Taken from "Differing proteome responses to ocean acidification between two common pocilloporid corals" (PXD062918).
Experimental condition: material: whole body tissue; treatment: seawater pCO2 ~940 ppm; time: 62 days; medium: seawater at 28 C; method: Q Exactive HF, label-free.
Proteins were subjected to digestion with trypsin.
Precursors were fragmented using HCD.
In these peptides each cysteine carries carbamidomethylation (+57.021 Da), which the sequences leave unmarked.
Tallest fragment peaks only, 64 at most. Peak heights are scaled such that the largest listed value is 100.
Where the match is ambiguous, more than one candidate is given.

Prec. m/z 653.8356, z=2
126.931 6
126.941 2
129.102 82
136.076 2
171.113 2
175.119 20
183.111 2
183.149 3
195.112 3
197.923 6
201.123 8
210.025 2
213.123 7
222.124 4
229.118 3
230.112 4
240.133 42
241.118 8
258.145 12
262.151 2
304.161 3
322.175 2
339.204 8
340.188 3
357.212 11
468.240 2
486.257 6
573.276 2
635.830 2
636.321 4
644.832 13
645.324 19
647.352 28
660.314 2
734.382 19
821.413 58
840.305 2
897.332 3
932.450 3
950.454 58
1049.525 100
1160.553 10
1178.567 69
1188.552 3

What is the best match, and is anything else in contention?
{"KEVESSPFVER": 0.99}

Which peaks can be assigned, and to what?
175.119 -> y1, 201.123 -> internal EV-CO, 229.118 -> internal EV, 240.133 -> b2-H2O, 241.118 -> b2-NH3, 258.145 -> b2, 304.161 -> y2, 339.204 -> b3-H2O, 340.188 -> b3-NH3, 357.212 -> b3, 468.240 -> b4-H2O, 486.257 -> b4, 644.832 -> p-H2O 2+, 645.324 -> p-NH3 2+, 647.352 -> y5, 660.314 -> b6, 734.382 -> y6, 821.413 -> y7, 932.450 -> y8-H2O, 950.454 -> y8, 1049.525 -> y9, 1160.553 -> y10-H2O, 1178.567 -> y10

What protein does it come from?
Endoplasmin (Hsp90b1, A0A2B4RPD3), residues 575 to 585.

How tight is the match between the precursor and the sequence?
The calculated m/z is 653.8355, so the error is +0.1 ppm.

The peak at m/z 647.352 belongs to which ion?
Ion: y5. m/z: 647.352. Corresponds to the last 5 residues (PFVER), charge 1+.

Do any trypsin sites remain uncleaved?
1 missed: after K1.